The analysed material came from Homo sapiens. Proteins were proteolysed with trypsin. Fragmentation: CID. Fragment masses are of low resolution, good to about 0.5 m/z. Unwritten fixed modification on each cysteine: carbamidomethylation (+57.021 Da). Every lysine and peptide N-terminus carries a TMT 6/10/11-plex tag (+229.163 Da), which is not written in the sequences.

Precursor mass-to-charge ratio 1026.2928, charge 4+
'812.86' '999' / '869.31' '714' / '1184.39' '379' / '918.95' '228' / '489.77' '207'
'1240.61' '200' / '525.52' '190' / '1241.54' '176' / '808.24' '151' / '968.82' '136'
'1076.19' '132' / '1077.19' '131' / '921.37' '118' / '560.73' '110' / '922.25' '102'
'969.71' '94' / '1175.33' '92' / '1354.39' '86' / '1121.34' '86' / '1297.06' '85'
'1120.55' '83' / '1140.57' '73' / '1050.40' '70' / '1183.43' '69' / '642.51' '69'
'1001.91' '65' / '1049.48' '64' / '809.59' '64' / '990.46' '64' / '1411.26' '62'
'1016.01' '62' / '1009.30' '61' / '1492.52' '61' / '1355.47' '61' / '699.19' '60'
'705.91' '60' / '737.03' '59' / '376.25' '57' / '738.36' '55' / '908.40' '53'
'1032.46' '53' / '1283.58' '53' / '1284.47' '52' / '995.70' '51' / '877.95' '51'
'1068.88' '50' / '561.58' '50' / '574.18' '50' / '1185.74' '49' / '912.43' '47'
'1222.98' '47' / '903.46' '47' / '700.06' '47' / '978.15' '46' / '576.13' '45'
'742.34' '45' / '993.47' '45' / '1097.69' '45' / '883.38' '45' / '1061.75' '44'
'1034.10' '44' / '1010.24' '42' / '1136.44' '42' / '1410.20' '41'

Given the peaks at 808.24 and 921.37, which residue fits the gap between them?
Spacing 113.13 -> leucine or isoleucine (L/I), residue mass 113.08.

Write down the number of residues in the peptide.
34 residues in total.

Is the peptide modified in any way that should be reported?
No, none to report.

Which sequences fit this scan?
CALYALGAAYLNLISQLTTVPAFCQHIHEVIETR
Confidence: high

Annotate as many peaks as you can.
883.38 y(7); 918.95 y(15) 2+; 968.82 y(16) 2+; 1076.19 y(18) 2+; 1240.61 y(21) 2+; 1297.06 y(22) 2+; 1410.20 y(24) 2+; 574.18 b(3); 808.24 b(5); 921.37 b(6); 1049.48 b(8); 525.52 b(8) 2+; 1120.55 b(9); 560.73 b(9) 2+; 1283.58 b(10); 812.86 b(13) 2+; 903.46 b(6)-H2O; 489.77 b(7) 2+ or y(8)-H2O 2+; 869.31 y(14) 2+ or b(14) 2+; 1284.47 b(10) M+1

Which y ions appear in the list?
y7, y15, y16, y18, y21, y22 and y24.

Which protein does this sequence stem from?
Protein EFR3 homolog B (EFR3B, Q9Y2G0), residues 590 to 623.

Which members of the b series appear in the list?
b3, b5, b6, b8, b9, b10 and b13.